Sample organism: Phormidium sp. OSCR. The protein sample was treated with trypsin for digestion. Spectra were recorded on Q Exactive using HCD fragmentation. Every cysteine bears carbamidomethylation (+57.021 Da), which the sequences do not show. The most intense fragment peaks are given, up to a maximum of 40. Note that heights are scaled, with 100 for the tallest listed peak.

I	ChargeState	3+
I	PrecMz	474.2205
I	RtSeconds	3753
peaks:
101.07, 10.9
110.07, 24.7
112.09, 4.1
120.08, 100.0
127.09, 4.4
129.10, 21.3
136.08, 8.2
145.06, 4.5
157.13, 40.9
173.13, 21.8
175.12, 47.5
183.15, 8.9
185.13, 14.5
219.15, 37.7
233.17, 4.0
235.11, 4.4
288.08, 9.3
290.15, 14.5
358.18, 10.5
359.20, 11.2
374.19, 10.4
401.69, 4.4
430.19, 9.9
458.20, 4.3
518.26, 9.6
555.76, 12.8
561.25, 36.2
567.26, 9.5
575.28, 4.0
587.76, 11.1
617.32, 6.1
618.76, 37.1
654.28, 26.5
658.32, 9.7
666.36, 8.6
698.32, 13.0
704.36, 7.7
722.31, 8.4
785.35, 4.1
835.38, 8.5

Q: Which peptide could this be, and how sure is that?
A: IAN[+0.9840]GDFSPGDRDR
How sure: 0.99

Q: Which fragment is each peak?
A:
  112.09 imm(R-NH3)
  120.08 imm(F)
  157.13 a2
  175.12 y1
  185.13 b2
  235.11 int FS
  288.08 int N[+0.9840]GD
  290.15 y2
  358.18 y6++
  401.69 y7++
  561.25 y10++
  618.76 y11++
  654.28 y12++
  698.32 y6-NH3
  785.35 b8-H2O

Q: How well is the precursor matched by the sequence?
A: Referenced to the computed m/z of 474.2199, the error is +1.3 ppm.

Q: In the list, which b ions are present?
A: b2.